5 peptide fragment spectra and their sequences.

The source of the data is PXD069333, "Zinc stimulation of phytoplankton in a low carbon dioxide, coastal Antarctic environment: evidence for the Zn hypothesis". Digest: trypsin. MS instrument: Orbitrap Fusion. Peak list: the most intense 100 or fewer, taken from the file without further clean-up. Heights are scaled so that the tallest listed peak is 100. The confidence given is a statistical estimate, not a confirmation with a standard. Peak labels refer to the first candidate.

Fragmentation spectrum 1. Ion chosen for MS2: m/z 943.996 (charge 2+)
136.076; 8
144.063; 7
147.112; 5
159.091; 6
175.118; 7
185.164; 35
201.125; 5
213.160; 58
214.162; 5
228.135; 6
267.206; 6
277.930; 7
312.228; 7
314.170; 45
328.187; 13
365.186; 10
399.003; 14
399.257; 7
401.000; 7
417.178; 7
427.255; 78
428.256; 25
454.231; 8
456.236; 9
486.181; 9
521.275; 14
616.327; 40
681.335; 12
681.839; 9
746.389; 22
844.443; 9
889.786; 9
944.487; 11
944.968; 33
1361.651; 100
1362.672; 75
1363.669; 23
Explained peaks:
- y1, 147.112
- a2, 185.164
- b2, 213.160
- b2 isotope, 214.162
- b3, 312.228
- internal-VDV, 314.170
- internal-LVD, 328.187
- y3, 365.186
- a4, 399.257
- b4, 427.255
- b4 isotope, 428.256
- internal-PGESD, 486.181
- y5, 521.275
- y13++, 681.335
- y13++ isotope, 681.839
- y13, 1361.651
Match: VLVDVPGESDELLGVMSK (prob. 0.90)
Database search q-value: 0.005; Observed mass: 1885.977 Da

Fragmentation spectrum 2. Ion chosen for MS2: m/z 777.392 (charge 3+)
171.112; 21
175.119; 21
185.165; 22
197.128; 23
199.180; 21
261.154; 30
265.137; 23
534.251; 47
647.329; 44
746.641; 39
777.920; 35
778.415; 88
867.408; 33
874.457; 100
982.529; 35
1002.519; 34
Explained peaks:
- b2, 171.112
- y3, 261.154
- y6, 534.251
- y7, 647.329
- b9, 867.408
- y10, 874.457
- y11, 1002.519
Match: GINPDEAVAYGAAVQGGILSGEGGK (prob. 0.90)
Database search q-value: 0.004; Observed mass: 2329.154 Da

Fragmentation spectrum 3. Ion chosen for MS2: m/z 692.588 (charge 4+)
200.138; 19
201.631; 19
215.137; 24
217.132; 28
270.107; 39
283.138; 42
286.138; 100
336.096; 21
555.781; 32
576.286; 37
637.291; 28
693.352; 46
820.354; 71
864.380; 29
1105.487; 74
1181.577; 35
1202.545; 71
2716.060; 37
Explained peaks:
- internal-PGD, 270.107
- b3, 286.138
- y4, 576.286
- y11++, 637.291
- y6, 820.354
- y9, 1105.487
- y10, 1202.545
Match: GIDVPAVTHVINYDAPGDIEDYTHR (prob. 0.90)
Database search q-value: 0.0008; Observed mass: 2766.323 Da

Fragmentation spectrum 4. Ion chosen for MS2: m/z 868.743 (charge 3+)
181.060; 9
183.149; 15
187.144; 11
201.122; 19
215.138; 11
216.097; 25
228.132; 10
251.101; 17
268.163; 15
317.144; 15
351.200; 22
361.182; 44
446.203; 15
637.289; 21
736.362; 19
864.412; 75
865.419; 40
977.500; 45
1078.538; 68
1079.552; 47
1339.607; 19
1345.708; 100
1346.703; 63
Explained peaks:
- internal-TI-CO, 187.144
- internal-VT, 201.122
- internal-TI, 215.138
- b2, 216.097
- internal-QV, 228.132
- internal-YS, 251.101
- internal-PAV, 268.163
- b3, 317.144
- y3, 361.182
- b4-H2O, 446.203
- y5, 637.289
- y6, 736.362
- y7, 864.412
- y7 isotope, 865.419
- y8, 977.500
- y9, 1078.538
- y12, 1345.708
- y12 isotope, 1346.703
Match: SQTFSTYSDNQPAVTIQVFEGER (prob. 0.90)
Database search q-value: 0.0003; Observed mass: 2603.207 Da

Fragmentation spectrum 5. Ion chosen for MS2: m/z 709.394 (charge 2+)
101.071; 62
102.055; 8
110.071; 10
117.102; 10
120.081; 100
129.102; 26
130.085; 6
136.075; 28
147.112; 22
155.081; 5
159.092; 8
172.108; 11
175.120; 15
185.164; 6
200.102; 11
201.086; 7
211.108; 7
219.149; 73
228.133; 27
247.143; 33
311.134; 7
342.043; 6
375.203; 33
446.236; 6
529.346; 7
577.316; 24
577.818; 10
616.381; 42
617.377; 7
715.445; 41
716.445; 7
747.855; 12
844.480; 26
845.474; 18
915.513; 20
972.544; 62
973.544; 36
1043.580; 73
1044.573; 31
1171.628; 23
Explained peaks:
- immonium Q, 101.071
- immonium E, 102.055
- immonium F, 120.081
- internal-QA-CO, 172.108
- y1, 175.120
- internal-QA, 200.102
- internal-AE, 201.086
- a2, 219.149
- internal-VQ, 228.133
- b2, 247.143
- b3, 375.203
- b4, 446.236
- y5, 529.346
- y12-H2O++, 577.316
- y12-H2O++ isotope, 577.818
- y6, 616.381
- y7, 715.445
- y7 isotope, 716.445
- y8, 844.480
- y9, 915.513
- y10, 972.544
- y10 isotope, 973.544
- y11, 1043.580
- y12, 1171.628
Match: FVQAGAEVSALLGR (prob. 0.99)
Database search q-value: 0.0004; Observed mass: 1416.773 Da